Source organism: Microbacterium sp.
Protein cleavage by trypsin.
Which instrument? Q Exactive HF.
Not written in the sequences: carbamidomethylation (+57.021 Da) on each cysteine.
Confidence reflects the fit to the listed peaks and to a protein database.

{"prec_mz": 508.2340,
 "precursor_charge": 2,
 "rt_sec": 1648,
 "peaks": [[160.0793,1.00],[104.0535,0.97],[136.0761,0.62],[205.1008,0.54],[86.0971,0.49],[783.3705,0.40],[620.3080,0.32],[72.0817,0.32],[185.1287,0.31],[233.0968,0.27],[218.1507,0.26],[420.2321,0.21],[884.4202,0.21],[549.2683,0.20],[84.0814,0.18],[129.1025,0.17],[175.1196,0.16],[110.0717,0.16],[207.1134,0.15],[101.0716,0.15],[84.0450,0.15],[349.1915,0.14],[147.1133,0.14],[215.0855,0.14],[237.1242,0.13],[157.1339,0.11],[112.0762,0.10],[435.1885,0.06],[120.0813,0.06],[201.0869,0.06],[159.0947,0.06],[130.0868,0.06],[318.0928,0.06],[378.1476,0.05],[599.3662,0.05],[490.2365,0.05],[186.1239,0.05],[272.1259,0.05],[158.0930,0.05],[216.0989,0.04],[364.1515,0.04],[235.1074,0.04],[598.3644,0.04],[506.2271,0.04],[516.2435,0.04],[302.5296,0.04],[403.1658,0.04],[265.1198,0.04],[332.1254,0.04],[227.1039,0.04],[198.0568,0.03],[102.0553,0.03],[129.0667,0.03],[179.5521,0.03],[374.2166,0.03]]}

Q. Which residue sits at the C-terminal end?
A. Residue: lysine (K).

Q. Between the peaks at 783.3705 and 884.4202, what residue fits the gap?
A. Spacing 101.0497 -> threonine (T), residue mass 101.0477.

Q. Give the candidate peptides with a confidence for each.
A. MTYAEAMAK
Probability: 99%

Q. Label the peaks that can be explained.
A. imm. M (104.0535), imm. Y (136.0761), a2 (205.1008), y7 (783.3705), y6 (620.3080), b2 (233.0968), y2 (218.1507), y4 (420.2321), y8 (884.4202), y5 (549.2683), imm. K-NH3 (84.0814), y1-H2O (129.1025), int YA-CO (207.1134), imm. E-H2O (84.0450), y3 (349.1915), y1 (147.1133), b2-H2O (215.0855), int TY-CO (237.1242), int YAEA (435.1885), int AE (201.0869), y1-NH3 (130.0868), b3-H2O (378.1476), int AEA (272.1259), int YAE (364.1515), int YA (235.1074), int AEAM (403.1658), int TY (265.1198), imm. E (102.0553)

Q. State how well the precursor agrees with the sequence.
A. We calculate m/z 508.2330, so the error is +2.0 ppm.

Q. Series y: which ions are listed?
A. y1, y2, y3, y4, y5, y6, y7 and y8.